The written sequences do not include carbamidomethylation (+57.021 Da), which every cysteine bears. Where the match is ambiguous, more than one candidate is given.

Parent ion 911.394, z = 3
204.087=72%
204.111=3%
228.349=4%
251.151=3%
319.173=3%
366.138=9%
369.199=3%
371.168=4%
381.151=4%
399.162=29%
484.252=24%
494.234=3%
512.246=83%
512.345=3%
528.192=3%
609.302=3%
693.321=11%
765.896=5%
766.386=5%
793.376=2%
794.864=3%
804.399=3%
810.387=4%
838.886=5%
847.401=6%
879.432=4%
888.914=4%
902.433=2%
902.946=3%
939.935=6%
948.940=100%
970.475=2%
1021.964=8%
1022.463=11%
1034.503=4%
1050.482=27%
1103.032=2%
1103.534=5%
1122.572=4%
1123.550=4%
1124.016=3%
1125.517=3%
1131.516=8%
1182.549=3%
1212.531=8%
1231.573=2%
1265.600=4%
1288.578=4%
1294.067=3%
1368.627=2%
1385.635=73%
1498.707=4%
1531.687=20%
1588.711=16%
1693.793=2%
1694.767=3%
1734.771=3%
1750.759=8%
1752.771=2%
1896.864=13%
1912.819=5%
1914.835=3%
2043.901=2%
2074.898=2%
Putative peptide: SSSHLPPSSYFN[+1038.3751]ASGR
Match confidence: 90%
Chemical formula: C113H174N24O54 | Bonds covered: 5 of 15 | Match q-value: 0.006 | Order taken from the database: S1-H4, P7-S8, S9-A13, S14-R16
Assigned peaks:
319.173 y3
1182.549 y11
399.162 b4
512.246 b5
609.302 b6
793.376 b8
794.864 y15-H2O^2+
381.151 b4-H2O
494.234 b5-H2O
371.168 a4
484.252 a5
204.087 HexNAc
366.138 HexHexNAc
528.192 Hex2HexNAc
847.401 Y0^2+
948.940 Y1^2+
1021.964 Y1+Fuc^2+
1050.482 Y2^2+
1131.516 Y3^2+
1212.531 Y4^2+
1693.793 Y0
1896.864 Y1
251.151 internal HL
1022.463 Y1+Fuc^2+ iso1

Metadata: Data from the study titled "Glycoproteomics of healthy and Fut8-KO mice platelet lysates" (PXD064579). Sampled organism(s): Mus musculus. Sample details: material: platelet lysate; extract: HILIC glycopeptide enrichment of tryptic peptides. Protease for the digest: trypsin. Run on Orbitrap Exploris 480, fragmented with HCD.